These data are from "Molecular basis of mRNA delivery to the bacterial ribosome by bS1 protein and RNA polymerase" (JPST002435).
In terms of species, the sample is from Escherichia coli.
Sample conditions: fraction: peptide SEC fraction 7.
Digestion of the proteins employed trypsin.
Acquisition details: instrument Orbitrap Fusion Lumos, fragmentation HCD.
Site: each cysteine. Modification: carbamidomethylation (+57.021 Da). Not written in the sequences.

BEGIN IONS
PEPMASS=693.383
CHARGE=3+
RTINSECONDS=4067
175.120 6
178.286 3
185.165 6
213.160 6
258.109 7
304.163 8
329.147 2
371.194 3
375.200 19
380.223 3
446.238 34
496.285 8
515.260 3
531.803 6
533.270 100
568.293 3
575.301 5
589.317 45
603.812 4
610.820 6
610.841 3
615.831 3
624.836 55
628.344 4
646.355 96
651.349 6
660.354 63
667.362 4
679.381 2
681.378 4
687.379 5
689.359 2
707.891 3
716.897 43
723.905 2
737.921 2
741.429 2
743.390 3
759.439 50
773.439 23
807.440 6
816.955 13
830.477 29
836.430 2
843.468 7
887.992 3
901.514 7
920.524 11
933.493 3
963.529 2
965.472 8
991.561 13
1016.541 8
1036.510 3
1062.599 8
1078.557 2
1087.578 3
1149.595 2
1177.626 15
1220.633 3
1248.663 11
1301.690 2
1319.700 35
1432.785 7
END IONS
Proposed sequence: VLESLHGALAADAALLSAAER
Estimated confidence: 99%
Monoisotopic mass: 2077.1168 Da; Matched intensity: 93%; Backbone bonds with an ion: 15 of 20; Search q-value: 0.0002; Protein match: Chaperone protein HscA (hscA, P0A6Z2); Organism: Escherichia coli; Neutral mass: 2077.127 Da; Residues the ladder does not order: V1-L2, E3-H6, G7-A8
What each peak is:
175.120  y1
304.163  y2
375.200  y3
446.238  y4
533.270  y5
646.355  y6
759.439  y7
380.223  y7++
830.477  y8
901.514  y9
1016.541  y10
1087.578  y11
933.493  y19++
213.160  b2
679.381  b6
807.440  b8
920.524  b9
991.561  b10
496.285  b10++
1062.599  b11
531.803  b11++
1177.626  b12
589.317  b12++
1248.663  b13
624.836  b13++
1319.700  b14
660.354  b14++
1432.785  b15
716.897  b15++
773.439  b16++
816.955  b17++
887.992  b19++
515.260  y5-H2O
628.344  y6-H2O
741.429  y7-H2O
615.831  b13-H2O++
1301.690  b14-H2O
651.349  b14-H2O++
707.891  b15-H2O++
843.468  b18-H2O++
185.165  a2
687.379  prec-H2O+++
258.109  int(AAD)
329.147  int(AADA)
371.194  int(LAAD)